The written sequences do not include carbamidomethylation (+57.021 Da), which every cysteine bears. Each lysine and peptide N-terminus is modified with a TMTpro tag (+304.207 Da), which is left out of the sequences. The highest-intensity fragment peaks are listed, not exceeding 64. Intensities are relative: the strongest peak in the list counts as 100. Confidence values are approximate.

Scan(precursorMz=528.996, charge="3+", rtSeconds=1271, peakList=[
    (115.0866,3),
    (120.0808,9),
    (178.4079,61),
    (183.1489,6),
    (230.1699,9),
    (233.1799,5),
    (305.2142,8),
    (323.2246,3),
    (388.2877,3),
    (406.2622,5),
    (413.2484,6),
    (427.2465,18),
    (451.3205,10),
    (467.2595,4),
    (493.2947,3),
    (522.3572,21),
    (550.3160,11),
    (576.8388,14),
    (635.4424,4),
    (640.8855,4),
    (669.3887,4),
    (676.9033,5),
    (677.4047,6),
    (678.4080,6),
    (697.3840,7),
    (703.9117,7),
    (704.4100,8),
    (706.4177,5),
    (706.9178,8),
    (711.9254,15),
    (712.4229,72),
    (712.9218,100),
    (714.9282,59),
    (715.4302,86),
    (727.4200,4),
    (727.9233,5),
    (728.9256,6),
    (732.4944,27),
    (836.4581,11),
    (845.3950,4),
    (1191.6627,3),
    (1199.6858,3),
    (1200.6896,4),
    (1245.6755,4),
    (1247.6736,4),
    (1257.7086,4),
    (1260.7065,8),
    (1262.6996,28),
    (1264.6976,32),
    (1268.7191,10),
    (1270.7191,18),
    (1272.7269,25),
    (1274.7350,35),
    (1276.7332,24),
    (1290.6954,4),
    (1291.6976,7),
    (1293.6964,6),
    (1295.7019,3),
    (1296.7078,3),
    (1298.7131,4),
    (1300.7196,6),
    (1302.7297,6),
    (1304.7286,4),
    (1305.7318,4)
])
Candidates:
- TSGFRPIAK [very likely]
Molecular formula: C60[13C]14H123N15[15N]4O18
Monoisotopic mass: 1583.9645 Da
Share of listed intensity explained: 16%
Bond coverage: 8 of 8
Organism: Homo sapiens
Stretches of unproven order: none
Fragment annotation: y4 (732.4944) | y2 (522.3572) | b5++ (427.2465) | b5-NH3 (836.4581) | b3 (550.3160) | y1 (451.3205) | imm. F (120.0808) | cleaved tag (305.2142) | b4 (697.3840) | b1 (406.2622) | b6-NH3++ (467.2595) | a4 (669.3887) | y3 (635.4424) | b2 (493.2947)

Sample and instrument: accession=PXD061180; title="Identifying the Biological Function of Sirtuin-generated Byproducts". Species of origin: Homo sapiens. The sample: strain: HCT116; material: cell lysate; extract: soluble fraction after 48-58 °C heat gradient; multiplexed treatments: water control, O-acetyl-ADP-ribose, ADP-ribose, nicotinamide, NAD, AMP (1 mM each). Digestion was done with trypsin. Mass spectrometer: Orbitrap Fusion Lumos. Fragmentation method: HCD.